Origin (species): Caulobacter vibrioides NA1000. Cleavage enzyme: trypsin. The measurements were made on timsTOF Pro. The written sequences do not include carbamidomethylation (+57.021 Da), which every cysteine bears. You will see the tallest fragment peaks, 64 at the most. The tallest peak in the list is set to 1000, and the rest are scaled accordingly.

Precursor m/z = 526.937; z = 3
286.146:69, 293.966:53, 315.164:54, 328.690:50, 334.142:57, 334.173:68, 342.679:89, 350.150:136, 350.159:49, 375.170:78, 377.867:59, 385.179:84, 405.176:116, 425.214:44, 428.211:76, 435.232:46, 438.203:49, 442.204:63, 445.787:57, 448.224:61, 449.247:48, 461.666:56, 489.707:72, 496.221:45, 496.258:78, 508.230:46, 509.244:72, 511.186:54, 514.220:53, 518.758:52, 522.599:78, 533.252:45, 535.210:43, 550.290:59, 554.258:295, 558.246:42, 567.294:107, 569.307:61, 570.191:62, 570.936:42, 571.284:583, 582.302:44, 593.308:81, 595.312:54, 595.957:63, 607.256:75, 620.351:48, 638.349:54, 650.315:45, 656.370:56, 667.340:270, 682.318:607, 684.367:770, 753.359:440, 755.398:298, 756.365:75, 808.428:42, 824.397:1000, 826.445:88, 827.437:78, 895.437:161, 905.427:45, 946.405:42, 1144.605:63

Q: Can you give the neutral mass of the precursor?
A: 1577.789 Da; that is (m/z − 1.00728) times 3.

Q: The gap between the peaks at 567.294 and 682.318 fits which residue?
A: Observed difference: 115.024. Matching residue: aspartate (D). Residue mass: 115.027.

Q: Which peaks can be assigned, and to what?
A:
ion	m/z
y4	496.26
y5	567.29
y6	682.32
y7	753.36
y8	824.40
y9	895.44
y9^2+	448.22
b5	571.28
b5^2+	286.15
b6	684.37
b7	755.40
b8	826.45
b9^2+	449.25
b5-17	554.26
b6-17	667.34
b6-17^2+	334.17
b8-18	808.43
a6	656.37
int(DAF)	334.14
int(AFM)	350.15
int(ADAF)	405.18
int(ENLA)	428.21

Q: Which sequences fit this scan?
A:
  KAQENLAAADAFMAK (prob. 99%)

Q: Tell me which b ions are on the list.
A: b5, b6, b7, b8 and b9.

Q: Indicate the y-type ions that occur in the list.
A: y4, y5, y6, y7, y8 and y9.

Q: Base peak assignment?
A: Identity of m/z 824.397: y8 - the last 8 residues (AADAFMAK), charge 1+.